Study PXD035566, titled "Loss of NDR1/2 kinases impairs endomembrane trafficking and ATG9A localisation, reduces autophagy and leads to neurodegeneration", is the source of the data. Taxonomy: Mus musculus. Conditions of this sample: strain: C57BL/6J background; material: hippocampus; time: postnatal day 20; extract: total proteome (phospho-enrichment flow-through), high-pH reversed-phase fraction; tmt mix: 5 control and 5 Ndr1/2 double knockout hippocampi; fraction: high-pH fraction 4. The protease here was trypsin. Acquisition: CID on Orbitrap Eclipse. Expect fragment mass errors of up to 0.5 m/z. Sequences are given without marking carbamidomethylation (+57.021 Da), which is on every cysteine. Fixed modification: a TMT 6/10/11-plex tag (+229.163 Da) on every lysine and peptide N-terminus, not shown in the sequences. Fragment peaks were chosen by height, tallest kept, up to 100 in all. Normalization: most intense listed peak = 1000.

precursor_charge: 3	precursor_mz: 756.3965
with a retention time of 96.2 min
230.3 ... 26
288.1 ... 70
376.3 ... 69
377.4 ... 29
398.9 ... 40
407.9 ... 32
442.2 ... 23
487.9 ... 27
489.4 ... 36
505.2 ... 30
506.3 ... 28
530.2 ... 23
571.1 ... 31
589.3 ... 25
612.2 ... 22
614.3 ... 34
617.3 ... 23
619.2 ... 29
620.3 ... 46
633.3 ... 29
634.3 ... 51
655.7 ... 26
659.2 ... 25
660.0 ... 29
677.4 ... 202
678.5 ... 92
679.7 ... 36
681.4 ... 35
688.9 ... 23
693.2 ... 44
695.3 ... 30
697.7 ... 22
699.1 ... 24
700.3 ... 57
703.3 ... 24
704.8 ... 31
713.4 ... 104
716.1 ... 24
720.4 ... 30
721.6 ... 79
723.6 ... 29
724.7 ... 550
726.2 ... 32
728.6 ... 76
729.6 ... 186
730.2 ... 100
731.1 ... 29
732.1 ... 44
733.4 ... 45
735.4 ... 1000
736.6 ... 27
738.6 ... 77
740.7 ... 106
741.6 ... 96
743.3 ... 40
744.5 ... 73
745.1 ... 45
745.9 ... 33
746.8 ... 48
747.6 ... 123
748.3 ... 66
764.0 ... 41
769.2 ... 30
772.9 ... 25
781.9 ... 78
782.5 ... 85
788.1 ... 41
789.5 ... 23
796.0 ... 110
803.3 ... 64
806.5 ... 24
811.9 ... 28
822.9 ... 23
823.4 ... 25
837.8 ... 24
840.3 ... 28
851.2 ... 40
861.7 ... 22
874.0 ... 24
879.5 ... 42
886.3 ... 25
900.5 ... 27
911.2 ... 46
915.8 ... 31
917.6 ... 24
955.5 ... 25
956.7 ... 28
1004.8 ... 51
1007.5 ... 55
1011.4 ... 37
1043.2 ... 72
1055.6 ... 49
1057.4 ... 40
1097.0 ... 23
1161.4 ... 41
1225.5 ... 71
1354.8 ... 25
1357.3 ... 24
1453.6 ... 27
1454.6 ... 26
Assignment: VLM[Oxidation]YGTELDADHPGFK
Match probability: 90%
Mods: oxidation on M3 | Bond coverage: 5 of 15 | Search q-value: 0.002 | Protein: Tryptophan 5-hydroxylase 2 (Tph2, Q8CGV2) | Species: Mus musculus
Assignments:
| m/z | ion |
|---|---|
| 376.3 | y1 |
| 442.2 | b2 |
| 589.3 | b3 |
| 677.4 | y4 |
| 678.5 | y4 M+1 |
| 729.6 | y11^2 |
| 735.4 | b4-17 |
| 796.0 | b12^2 |